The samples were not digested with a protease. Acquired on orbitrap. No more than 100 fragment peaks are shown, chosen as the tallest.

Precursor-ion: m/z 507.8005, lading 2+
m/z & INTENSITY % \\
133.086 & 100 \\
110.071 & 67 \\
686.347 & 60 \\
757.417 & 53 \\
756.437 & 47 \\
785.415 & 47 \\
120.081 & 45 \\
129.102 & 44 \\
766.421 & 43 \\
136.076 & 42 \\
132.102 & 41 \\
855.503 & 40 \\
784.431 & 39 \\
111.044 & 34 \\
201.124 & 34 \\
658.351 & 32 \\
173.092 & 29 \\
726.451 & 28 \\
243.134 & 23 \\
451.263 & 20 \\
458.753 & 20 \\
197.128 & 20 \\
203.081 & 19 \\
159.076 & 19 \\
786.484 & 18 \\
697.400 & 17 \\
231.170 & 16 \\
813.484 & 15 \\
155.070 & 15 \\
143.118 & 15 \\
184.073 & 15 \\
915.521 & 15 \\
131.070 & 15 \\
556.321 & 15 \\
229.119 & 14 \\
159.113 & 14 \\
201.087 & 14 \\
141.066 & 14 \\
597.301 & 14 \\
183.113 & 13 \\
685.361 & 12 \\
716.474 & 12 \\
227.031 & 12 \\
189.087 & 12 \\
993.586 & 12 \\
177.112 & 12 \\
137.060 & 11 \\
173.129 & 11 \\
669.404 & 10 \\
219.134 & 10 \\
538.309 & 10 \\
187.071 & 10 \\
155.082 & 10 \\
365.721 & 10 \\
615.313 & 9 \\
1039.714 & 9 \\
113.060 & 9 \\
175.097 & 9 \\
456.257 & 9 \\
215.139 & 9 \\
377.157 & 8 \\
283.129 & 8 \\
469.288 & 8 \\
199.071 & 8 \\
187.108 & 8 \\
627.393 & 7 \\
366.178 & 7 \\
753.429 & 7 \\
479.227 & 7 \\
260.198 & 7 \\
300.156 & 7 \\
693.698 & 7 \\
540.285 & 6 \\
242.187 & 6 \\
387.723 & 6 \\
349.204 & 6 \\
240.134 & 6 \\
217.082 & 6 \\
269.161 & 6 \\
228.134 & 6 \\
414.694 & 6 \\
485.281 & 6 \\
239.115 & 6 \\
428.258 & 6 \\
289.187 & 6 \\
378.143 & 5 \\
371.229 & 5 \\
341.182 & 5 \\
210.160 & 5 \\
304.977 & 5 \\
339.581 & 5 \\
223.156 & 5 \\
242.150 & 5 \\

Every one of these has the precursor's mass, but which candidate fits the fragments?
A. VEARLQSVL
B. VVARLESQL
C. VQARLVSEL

A. Ion types: b and y; matched: 10 for A, 2 for B and 3 for C.

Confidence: very high
What each peak is:
756.437 → a7
766.421 → b7-H2O
132.102 → y1
784.431 → b7
201.124 → a2
786.484 → y7
697.400 → b6
231.170 → y2
915.521 → y8
229.119 → b2
669.404 → a6
456.257 → b4
300.156 → b3
349.204 → b6++